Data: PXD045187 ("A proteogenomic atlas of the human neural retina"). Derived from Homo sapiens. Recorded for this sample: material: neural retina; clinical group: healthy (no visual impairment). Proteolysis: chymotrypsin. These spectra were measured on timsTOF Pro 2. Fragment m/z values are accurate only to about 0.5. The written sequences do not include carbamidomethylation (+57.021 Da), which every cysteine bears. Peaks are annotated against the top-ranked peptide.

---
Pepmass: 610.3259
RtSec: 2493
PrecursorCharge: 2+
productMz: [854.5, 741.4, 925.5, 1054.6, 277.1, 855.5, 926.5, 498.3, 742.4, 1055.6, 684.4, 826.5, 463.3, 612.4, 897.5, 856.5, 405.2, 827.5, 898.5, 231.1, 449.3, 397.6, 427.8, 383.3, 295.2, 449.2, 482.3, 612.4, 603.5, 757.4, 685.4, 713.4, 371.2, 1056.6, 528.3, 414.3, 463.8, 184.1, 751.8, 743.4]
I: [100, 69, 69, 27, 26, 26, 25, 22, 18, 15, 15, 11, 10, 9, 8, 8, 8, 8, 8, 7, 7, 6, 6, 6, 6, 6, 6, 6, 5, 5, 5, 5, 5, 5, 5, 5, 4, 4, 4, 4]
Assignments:
m/z 277.1: y2-H2O
m/z 295.2: y2
m/z 371.2: b6++
m/z 383.3: b3
m/z 427.8: b7++
m/z 463.3: b8++
m/z 498.3: b4
m/z 684.4: b5
m/z 685.4: b5 iso1
m/z 713.4: a6
m/z 741.4: b6
m/z 742.4: b6 iso1
m/z 826.5: a7
m/z 854.5: b7
m/z 855.5: b7 iso1
m/z 897.5: a8
m/z 925.5: b8
m/z 926.5: b8 iso1
m/z 1054.6: b9
m/z 1055.6: b9 iso1
Assignment: RLIDWGLAEF
Probability correct: 0.99
Modifications: none
Monoisotopic mass: 1218.6397 Da
Error: -2.0 ppm
Cleavages seen: 7 of 9
Precursor neutral mass: 1218.637 Da
Order not fixed by the main ion series: R1-I3